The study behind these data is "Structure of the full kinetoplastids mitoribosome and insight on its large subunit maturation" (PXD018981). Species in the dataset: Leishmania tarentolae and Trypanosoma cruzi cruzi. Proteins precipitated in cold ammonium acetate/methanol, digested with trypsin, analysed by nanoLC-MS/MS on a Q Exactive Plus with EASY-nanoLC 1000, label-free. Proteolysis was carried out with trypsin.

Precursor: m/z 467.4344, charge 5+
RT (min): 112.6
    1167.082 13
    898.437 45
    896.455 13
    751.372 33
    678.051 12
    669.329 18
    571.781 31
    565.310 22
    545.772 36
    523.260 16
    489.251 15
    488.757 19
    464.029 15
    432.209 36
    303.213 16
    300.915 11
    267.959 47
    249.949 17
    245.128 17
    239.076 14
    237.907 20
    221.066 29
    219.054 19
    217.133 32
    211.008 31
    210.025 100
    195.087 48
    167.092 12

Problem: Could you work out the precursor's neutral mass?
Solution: Evaluating 5 × (m/z − 1.00728) gives 2332.136 Da.

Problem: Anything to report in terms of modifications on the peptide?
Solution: Yes, as follows: deamidation on N4.

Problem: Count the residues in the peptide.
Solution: 21 residues.

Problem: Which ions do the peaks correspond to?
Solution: y2 +RK 303.213; y4 +FD 565.310; y6 +GE 751.372; y7 +F 898.437; y8^2 +F 523.260; y9^2 +P 571.781; b2 +GH 195.087; b9^2 432.209; b10^2 +L 488.757; b11^2 +N 545.772; a2 167.092; prec-17^5 464.029; int. PF-28 217.133; int. PF 245.128

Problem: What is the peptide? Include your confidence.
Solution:
#1 GHSN[Deamidated]GRVPGLNTPFFGEFDRK - 90%

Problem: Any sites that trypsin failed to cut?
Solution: Missed after R6 and R20; count 2.